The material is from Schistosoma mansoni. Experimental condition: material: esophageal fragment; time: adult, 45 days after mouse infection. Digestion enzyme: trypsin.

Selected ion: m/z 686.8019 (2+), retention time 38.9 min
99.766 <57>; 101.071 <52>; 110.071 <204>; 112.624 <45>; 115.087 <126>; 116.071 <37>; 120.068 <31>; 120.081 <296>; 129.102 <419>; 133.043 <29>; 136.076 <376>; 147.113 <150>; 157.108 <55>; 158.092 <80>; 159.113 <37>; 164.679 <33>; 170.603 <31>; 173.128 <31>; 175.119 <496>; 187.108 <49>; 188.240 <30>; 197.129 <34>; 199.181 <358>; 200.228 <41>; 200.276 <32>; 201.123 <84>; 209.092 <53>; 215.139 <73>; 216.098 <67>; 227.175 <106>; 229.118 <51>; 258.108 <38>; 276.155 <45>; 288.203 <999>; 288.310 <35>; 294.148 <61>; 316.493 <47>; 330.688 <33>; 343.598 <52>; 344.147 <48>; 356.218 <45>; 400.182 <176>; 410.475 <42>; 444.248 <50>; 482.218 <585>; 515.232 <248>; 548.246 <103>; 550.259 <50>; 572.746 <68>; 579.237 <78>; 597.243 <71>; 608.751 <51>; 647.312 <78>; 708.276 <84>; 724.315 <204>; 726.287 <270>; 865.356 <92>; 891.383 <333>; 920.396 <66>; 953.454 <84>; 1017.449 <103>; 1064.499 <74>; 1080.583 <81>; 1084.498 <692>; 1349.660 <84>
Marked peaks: imm F at 120.08 | imm C(cam) at 133.04 | y1-H2O at 157.11 | y1-NH3 at 158.09 | y1 at 175.12 | a2 at 201.12 | b2 at 229.12 | b3 at 344.15 | y3 at 482.22 | y7^2 at 515.23 | int DFRE at 548.25 | y8^2 at 572.75 | y4-H2O at 579.24 | y4 at 597.24 | b5 at 647.31 | y5-H2O at 708.28 | y5 at 726.29 | y6-NH3 at 865.36 | b7 at 891.38
Top candidate: LDDFREDC[Carbamidomethyl]FR (99%)
PTMs: carbamidomethylation on C8
Formula: C58H85N17O20S
Intensity explained: 36%
Bonds covered: 6 of 9
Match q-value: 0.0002
Neutral mass: 1371.589 Da
Stretches of unproven order: L1-D2, F4-R5, C8-F9